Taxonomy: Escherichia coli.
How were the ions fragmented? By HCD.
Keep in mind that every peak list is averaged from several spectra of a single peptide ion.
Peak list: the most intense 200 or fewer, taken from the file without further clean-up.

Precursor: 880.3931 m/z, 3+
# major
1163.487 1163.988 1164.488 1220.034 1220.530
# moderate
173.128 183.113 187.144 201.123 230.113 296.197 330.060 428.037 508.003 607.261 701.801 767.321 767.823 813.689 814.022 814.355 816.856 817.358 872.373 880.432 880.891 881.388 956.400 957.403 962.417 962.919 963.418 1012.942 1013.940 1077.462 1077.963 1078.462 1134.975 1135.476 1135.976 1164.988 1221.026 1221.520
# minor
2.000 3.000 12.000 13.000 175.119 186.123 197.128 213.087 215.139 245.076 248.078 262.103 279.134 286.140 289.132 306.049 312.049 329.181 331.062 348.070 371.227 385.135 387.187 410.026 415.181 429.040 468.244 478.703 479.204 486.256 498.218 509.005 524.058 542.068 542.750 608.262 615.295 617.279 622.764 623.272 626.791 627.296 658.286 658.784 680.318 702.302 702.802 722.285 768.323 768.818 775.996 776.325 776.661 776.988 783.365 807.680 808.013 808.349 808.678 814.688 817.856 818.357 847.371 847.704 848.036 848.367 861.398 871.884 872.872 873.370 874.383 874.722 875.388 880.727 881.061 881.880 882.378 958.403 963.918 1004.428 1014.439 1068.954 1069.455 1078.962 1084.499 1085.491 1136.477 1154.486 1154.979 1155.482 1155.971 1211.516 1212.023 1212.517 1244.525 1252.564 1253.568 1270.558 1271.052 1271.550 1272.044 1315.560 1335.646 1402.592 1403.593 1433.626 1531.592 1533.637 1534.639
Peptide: VTLGDETYQVMSAC[Carbamidomethyl]KPHDC[Carbamidomethyl]GSQR, 99%
Chemical formula: C107H171N33O39S3
Theoretical neutral mass: 2638.1574 Da
From protein: Inhibitor of vertebrate lysozyme (ivy, P0AD59)
Order taken from the database: Y8-Q9, P16-H17, C19-Q22
Assignments: 173.128 = a2, 175.119 = y1, 183.113 = b2-H2O, 187.144 = int. TL-CO, 197.128 = int. TL-H2O, 201.123 = b2, 215.139 = int. TL, 245.076 = int. DE, 286.140 = int. LGD, 289.132 = int. C[Carbamidomethyl]K, 296.197 = b3-H2O, 371.227 = b4, 387.187 = int. TLGD, 415.181 = int. LGDE, 468.244 = b5-H2O, 478.703 = y8²⁺, 479.204 = y8²⁺ iso1, 486.256 = b5, 542.750 = y9²⁺, 607.261 = y5, 608.262 = y5 iso1, 615.295 = b6, 622.764 = y10²⁺, 623.272 = y10²⁺ iso1, 658.286 = y11²⁺, 658.784 = y11²⁺ iso1, 701.801 = y12²⁺, 702.302 = y12²⁺ iso1, 702.802 = y12²⁺ iso2, 722.285 = y6, 767.321 = y13²⁺, 767.823 = y13²⁺ iso1, 768.323 = y13²⁺ iso2, 768.818 = y13²⁺ iso3, 775.996 = y20³⁺, 776.325 = y20³⁺ iso1, 776.661 = y20³⁺ iso2, 776.988 = y20³⁺ iso3, 813.689 = y21³⁺, 814.022 = y21³⁺ iso1, 814.355 = y21³⁺ iso2, 814.688 = y21³⁺ iso3, 816.856 = y14²⁺, 817.358 = y14²⁺ iso1, 817.856 = y14²⁺ iso2, 818.357 = y14²⁺ iso3, 847.371 = y22³⁺, 847.704 = y22³⁺ iso1, 848.036 = y22³⁺ iso2, 848.367 = y22³⁺ iso3, 861.398 = b8-H2O, 871.884 = y15-H2O²⁺, 872.373 = y15-NH3²⁺, 872.872 = y15-NH3²⁺ iso1, 873.370 = y15-NH3²⁺ iso2, 956.400 = y8, 957.403 = y8 iso1, 958.403 = y8 iso2, 962.417 = y16²⁺, 962.919 = y16²⁺ iso1, 963.418 = y16²⁺ iso2, 963.918 = y16²⁺ iso3, 1004.428 = y17-NH3²⁺, 1012.942 = y17²⁺, 1068.954 = y18-NH3²⁺, 1069.455 = y18-NH3²⁺ iso1, 1077.462 = y18²⁺, 1077.963 = y18²⁺ iso1, 1078.462 = y18²⁺ iso2, 1078.962 = y18²⁺ iso3, 1084.499 = y9, 1085.491 = y9 iso1, 1134.975 = y19²⁺, 1135.476 = y19²⁺ iso1, 1135.976 = y19²⁺ iso2, 1136.477 = y19²⁺ iso3, 1154.486 = y20-H2O²⁺, 1154.979 = y20-H2O²⁺ iso1, 1155.482 = y20-H2O²⁺ iso2, 1155.971 = y20-H2O²⁺ iso3, 1163.487 = y20²⁺, 1163.988 = y20²⁺ iso1, 1164.488 = y20²⁺ iso2, 1164.988 = y20²⁺ iso3, 1211.516 = y21-NH3²⁺, 1212.023 = y21-NH3²⁺ iso1, 1212.517 = y21-NH3²⁺ iso2, 1220.034 = y21²⁺, 1220.530 = y21²⁺ iso1, 1221.026 = y21²⁺ iso2, 1221.520 = y21²⁺ iso3, 1244.525 = y10, 1270.558 = y22²⁺, 1271.052 = y22²⁺ iso1, 1271.550 = y22²⁺ iso2, 1272.044 = y22²⁺ iso3, 1315.560 = y11, 1402.592 = y12, 1403.593 = y12 iso1, 1533.637 = y13, 1534.639 = y13 iso1